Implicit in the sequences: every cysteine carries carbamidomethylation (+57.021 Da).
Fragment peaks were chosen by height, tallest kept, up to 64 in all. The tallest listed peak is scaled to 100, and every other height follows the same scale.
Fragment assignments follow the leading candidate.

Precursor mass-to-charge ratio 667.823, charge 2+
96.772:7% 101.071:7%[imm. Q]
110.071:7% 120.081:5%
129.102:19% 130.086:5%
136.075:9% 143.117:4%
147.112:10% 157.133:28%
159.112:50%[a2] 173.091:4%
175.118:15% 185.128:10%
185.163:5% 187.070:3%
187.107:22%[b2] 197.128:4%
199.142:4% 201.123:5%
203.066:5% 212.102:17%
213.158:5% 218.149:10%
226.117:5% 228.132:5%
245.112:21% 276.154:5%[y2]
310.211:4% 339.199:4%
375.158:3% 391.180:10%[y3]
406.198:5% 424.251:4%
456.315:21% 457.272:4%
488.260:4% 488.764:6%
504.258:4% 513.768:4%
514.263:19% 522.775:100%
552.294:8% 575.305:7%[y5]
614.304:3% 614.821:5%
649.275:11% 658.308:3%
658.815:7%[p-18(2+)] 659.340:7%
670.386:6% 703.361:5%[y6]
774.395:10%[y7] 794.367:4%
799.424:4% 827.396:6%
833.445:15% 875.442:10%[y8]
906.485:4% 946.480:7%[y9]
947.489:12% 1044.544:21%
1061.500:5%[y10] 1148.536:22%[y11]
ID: SVSDATAQAIDKE [0.99]
Modifications: none
Monoisotopic mass: 1333.6361 Da
Matched intensity: 25%
Backbone bonds with an ion: 9 of 12
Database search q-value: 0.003
Order not fixed by the main ion series: S1-V2, A9-I10, K12-E13

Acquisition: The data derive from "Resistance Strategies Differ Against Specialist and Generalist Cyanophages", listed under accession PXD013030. Sample details: organism: Synechococcus; treatment: cyanophage infection. The peptides come from proteins digested with trypsin. The spectra come from Q Exactive, and fragmentation was by HCD.